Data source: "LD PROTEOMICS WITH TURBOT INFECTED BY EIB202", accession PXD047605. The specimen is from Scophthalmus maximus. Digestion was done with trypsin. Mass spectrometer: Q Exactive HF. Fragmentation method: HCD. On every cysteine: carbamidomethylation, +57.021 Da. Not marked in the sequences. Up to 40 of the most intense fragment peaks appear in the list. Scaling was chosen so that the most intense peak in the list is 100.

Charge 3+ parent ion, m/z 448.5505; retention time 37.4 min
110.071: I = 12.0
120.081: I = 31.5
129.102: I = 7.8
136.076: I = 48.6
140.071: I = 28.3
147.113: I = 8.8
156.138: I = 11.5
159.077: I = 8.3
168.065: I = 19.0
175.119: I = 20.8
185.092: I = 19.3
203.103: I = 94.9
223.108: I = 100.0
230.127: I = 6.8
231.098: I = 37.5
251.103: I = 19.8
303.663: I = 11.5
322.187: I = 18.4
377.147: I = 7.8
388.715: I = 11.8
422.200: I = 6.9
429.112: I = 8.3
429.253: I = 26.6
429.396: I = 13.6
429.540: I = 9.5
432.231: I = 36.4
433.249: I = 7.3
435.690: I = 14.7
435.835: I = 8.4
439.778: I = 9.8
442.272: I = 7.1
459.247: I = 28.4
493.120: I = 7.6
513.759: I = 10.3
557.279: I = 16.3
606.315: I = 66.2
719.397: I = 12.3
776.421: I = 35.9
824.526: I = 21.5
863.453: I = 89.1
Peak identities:
175.12  y1 +R
322.19  y2 +F
459.25  y3 +H
230.13  y3(2+)
606.32  y4 +F
303.66  y4(2+)
719.40  y5 +I
776.42  y6 +G
388.72  y6(2+)
863.45  y7 +S
432.23  y7(2+)
513.76  y8(2+) +Y
557.28  y9(2+) +S
231.10  b2 +TE
203.10  a2
223.11  int(SY-CO)
251.10  int(SY)
110.07  imm(H)
120.08  imm(F)
136.08  imm(Y)
Top candidate: TESYSGIFHFR (confidence 99%)
PTMs: none; Chemical formula: C62H86N16O18; Mass error: -0.7 ppm; Intensity explained: 74%; Backbone bonds with an ion: 9 of 10; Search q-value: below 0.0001; Neutral mass: 1342.630 Da; Order not fixed by the main ion series: T1-E2